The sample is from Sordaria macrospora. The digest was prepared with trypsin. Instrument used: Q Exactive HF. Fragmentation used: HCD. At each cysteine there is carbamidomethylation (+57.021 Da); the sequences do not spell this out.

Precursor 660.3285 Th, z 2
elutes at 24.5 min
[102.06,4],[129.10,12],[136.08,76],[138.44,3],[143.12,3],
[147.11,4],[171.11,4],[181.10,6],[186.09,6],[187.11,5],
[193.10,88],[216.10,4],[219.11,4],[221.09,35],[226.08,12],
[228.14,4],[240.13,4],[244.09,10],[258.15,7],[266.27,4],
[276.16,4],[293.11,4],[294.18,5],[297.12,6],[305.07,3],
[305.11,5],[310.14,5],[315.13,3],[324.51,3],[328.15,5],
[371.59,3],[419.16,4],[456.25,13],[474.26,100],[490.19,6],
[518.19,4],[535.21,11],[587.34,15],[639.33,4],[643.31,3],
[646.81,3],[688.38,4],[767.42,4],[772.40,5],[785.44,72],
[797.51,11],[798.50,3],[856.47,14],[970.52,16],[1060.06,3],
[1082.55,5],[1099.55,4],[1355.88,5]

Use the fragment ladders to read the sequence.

The neutral mass calculated from the precursor m/z 660.3285 and charge 2+ is 1318.642 Da.

Stepping through the y ions from the C-terminus, beginning from water plus a proton (19.018):
y1 147.11: +128.09 = K
y2 276.16: +129.05 = E
y4 474.26: +198.10 = possibly P + T (order not shown)
y5 587.34: +113.08 = L/I
y6 688.38: +101.04 = T
y7 785.44: +97.06 = P
y8 856.47: +71.03 = A
y9 970.52: +114.05 = N
y10 1099.55: +129.03 = E
Whole peptide (MH+) minus the last y ion: 220.10 = possibly G + Y (order not shown)

Stepping through the b ions from the N-terminus, beginning from a proton (1.007):
b2 221.09: +220.08 = possibly G + Y (order not shown)
b? 535.21: +314.12 = possibly Q + W (order not shown)

These singly charged ions give only part of the sequence: [gap 220.08]ENAPTL[gap 198.10]EK. L stands for leucine or isoleucine, which have the same mass.

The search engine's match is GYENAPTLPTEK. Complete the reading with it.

- GY: calculated 220.085, observed 220.08
- PT: calculated 198.100, observed 198.10
Whole peptide: calculated 1318.640 Da, measured 1318.642.

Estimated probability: 0.99
Interpreted peaks: 147.11 y1 +K; 276.16 y2 +E; 474.26 y4 +PT; 587.34 y5 +L; 688.38 y6 +T; 785.44 y7 +P; 856.47 y8 +A; 970.52 y9 +N; 1099.55 y10 +E; 221.09 b2 +GY; 535.21 b5 +ENA; 129.10 y1-H2O; 258.15 y2-H2O; 456.25 y4-H2O; 767.42 y7-H2O; 1082.55 y10-NH3; 518.19 b5-NH3; 193.10 a2; 186.09 int. NA; 216.10 int. EN-CO; 226.08 int. EN-H2O; 244.09 int. EN; 293.11 int. YE; 297.12 int. ENA-H2O; 310.14 int. PTE-H2O; 315.13 int. ENA; 328.15 int. PTE; 639.33 int. PTLPTE; 102.06 Imm-E; 136.08 Imm-Y